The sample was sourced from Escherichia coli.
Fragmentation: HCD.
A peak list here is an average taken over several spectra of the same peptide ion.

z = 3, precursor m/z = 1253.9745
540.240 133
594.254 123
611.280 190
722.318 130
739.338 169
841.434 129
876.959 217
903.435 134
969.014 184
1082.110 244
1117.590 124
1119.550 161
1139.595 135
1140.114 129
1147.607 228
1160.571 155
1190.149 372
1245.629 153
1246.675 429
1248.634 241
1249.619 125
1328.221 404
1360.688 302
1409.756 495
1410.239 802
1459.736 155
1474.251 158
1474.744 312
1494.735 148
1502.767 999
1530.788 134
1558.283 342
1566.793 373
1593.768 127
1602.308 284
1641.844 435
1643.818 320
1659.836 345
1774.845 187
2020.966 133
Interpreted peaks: 841.434 -> y14++; 876.959 -> y15++; 969.014 -> y17++; 1082.110 -> y19++; 1139.595 -> y20++; 1190.149 -> y21++; 1246.675 -> y22++; 1328.221 -> y23++; 1409.756 -> y24++; 1474.251 -> y25++; 1502.767 -> y26++; 1566.793 -> y27++; 1602.308 -> y28++; 1558.283 -> y27-NH3++; 1593.768 -> y28-NH3++; 540.240 -> b5-NH3; 611.280 -> b6-NH3; 739.338 -> b7-NH3; 1140.114 -> y20++ 13C; 1410.239 -> y24++ 13C; 1474.744 -> y25++ 13C
Peptide: LTNNNAQGEYYITDIIALAYQEGREIVAVHPQR 90%
Modified residues: none
Calculated monoisotopic mass: 3758.9016 Da
Matched intensity: 64%
Cleavages seen: 13 of 32
From protein: Bifunctional protein GlmU (glmU, P0ACC7)
Taxon: Escherichia coli
Order taken from the database: L1-N5, A17-L18, Y20-R33